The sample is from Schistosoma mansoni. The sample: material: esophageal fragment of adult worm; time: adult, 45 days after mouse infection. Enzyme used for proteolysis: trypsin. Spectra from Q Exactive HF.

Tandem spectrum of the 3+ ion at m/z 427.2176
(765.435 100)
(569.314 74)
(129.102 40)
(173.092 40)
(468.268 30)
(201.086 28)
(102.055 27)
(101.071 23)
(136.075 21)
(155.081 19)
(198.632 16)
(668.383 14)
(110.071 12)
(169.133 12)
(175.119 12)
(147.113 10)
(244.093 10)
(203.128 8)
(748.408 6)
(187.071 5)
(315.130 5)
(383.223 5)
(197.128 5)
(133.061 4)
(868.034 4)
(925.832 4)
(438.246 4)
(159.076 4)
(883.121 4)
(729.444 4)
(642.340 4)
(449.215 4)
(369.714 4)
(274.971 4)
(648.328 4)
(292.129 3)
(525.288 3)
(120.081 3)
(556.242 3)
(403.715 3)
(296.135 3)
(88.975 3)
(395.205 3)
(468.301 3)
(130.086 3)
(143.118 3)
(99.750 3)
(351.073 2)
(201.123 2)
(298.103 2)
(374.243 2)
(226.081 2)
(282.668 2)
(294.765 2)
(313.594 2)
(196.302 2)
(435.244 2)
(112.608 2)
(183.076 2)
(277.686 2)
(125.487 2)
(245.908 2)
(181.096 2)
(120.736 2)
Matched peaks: imm. Q (101.071), imm. E (102.055), imm. H (110.071), int. TG (159.076), int. PV-CO (169.133), a2 (173.092), y1 (175.119), b2-H2O (183.076), int. AD (187.071), int. PV (197.128), b2 (201.086), int. VT (201.123), int. DQ (244.093), int. TGH (296.135), int. ADQ (315.130), y7++ (383.223), int. VTGH (395.205), y8-H2O++ (438.246), y4 (468.268), y5 (569.314), y6 (668.383), y7-NH3 (748.408), y7 (765.435)
Match: AEADQPVTGHVR (0.99)
Modifications: none
Calculated mass: 1278.6317 Da
Precursor mass error: -0.5 ppm
Intensity explained: 67%
Backbone bonds with an ion: 6 of 11